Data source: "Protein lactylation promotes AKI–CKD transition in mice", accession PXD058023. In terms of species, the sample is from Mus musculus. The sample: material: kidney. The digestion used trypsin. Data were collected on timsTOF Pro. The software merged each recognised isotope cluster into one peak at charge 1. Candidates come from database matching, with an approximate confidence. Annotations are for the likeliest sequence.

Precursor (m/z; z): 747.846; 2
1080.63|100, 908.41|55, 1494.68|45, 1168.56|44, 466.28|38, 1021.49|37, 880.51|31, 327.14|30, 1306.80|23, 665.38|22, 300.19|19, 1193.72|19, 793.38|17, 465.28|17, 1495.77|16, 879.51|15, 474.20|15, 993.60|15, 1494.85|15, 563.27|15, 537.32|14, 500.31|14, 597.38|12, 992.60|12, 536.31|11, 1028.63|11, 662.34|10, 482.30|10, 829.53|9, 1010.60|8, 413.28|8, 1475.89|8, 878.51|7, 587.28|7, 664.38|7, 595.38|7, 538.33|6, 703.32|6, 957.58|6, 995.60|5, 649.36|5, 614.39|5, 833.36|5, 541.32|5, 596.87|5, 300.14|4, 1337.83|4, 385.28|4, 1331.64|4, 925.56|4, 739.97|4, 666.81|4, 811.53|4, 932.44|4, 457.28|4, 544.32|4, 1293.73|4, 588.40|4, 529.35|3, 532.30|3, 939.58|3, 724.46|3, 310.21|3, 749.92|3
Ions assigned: 563.27 = y5 | 662.34 = y6 +V | 793.38 = y7 +M | 908.41 = y8 +D | 1021.49 = y9 +L | 1168.56 = y10 +F | 1331.64 = y11 +Y | 327.14 = b2 +YY | 474.20 = b3 +F | 587.28 = b4 +L | 833.36 = b6 +DM | 932.44 = b7 +V | 1494.68 = prec
Assignment: YYFLDMVTEDAK
Match confidence: 99%
Close rivals: none found
Matched intensity: 33%
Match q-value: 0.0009
Neutral mass: 1493.677 Da